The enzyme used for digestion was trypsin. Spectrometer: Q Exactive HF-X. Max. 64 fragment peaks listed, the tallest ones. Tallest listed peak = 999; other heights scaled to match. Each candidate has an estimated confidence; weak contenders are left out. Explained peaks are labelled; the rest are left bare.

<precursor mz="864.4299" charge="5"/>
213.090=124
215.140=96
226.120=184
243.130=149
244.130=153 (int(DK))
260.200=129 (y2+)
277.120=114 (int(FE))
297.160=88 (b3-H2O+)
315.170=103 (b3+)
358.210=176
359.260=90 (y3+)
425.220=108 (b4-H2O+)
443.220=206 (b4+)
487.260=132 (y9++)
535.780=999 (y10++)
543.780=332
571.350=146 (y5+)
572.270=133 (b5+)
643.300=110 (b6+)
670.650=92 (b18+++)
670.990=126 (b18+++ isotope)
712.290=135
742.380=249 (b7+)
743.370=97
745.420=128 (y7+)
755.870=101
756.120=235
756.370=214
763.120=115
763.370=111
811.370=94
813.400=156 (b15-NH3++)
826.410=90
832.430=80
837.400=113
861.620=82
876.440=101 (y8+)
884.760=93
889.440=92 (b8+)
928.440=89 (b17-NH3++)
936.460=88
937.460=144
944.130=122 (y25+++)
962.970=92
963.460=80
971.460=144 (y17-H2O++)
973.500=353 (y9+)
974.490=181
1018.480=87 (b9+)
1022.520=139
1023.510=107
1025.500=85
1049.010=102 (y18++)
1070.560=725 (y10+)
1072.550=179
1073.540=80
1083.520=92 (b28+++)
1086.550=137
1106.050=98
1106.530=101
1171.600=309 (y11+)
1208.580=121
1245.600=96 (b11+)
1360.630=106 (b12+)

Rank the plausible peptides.
ADKQEAVFENLDKPGETHVIHYEM(+15.99)LHVTPPMSSPDVLK
P(correct): 0.99